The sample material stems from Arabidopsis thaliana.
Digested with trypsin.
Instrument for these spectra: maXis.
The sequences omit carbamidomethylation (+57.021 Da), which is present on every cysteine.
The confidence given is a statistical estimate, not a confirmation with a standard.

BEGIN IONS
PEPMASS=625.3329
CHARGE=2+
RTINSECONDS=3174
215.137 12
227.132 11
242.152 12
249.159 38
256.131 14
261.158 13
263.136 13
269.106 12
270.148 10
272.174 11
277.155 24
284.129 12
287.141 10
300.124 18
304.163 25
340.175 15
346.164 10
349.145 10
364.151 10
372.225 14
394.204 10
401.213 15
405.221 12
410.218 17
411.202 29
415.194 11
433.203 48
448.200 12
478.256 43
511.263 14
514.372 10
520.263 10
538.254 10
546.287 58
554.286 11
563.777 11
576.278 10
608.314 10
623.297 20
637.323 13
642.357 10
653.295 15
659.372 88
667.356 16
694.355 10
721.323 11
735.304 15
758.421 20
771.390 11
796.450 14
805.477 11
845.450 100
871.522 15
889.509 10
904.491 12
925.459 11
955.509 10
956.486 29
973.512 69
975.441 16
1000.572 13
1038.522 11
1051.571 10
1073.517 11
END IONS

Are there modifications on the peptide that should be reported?
Modifications to report: none.

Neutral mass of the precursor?
The m/z less the proton mass (1.00728), all multiplied by 2, is 1248.651 Da.

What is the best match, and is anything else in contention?
YLQWLIEER
Match probability: 99%

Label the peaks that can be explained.
304.163 is y2 | 433.203 is y3 | 546.287 is y4 | 659.372 is y5 | 845.450 is y6 | 973.512 is y7 | 277.155 is b2 | 405.221 is b3 | 287.141 is y2-NH3 | 415.194 is y3-H2O | 642.357 is y5-NH3 | 955.509 is y7-H2O | 956.486 is y7-NH3 | 478.256 is y7-H2O++ | 249.159 is a2 | 242.152 is int(LQ)

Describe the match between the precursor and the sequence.
The mass error is +0.8 ppm, as the calculated m/z is 625.3324.

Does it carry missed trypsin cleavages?
It has none.